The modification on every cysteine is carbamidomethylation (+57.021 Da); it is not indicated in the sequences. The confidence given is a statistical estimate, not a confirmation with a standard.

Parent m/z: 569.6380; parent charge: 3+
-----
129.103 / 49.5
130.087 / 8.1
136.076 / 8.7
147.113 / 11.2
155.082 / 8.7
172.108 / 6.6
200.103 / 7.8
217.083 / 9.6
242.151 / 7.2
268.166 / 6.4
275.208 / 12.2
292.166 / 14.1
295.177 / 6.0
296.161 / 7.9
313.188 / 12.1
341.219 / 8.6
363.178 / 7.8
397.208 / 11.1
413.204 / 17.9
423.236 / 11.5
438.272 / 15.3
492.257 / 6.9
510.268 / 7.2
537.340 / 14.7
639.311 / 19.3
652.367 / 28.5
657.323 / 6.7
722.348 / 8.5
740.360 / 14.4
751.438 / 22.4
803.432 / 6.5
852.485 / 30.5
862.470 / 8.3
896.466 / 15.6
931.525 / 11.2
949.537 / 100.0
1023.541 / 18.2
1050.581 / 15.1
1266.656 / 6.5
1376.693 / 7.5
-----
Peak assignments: 147.113 [y1], 275.208 [y2], 438.272 [y3], 537.340 [y4], 652.367 [y5], 751.438 [y6], 852.485 [y7], 949.537 [y8], 1050.581 [y9], 1266.656 [y11], 200.103 [b2], 313.188 [b3], 657.323 [b6], 129.103 [y1-18], 130.087 [y1-17], 931.525 [y8-18], 295.177 [b3-18], 296.161 [b3-17], 423.236 [b4-18], 510.268 [b5-18], 639.311 [b6-18], 740.360 [b7-18], 172.108 [a2], 217.083 [int SE], 242.151 [int IQ], 292.166 [int YK], 413.204 [int PTVD], 136.076 [imm. Y]
Leading candidate: QAIQSETPTVDVYKK
Estimated confidence: near certain
Mods: none
Formula: C75H123N19O26
Calculated mass: 1705.8887 Da
Matched intensity: 81%
Bonds covered: 12 of 14
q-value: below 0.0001

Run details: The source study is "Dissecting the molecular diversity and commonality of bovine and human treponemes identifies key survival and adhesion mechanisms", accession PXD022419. Comparative genomics of bovine digital dermatitis treponemes, human treponemes and a bovine gastrointestinal treponeme, supported by shotgun proteomics of the sequenced strains grown in routine culture. Proteomes were used to confirm expression of genes unique to bovine strains, such as the phosphate utilisation cluster and the mannuronic acid sugar pathway. Sample conditions: organism: Treponema phagedenis; material: cell pellet. Proteolysis: trypsin. MS/MS acquired on Q Exactive.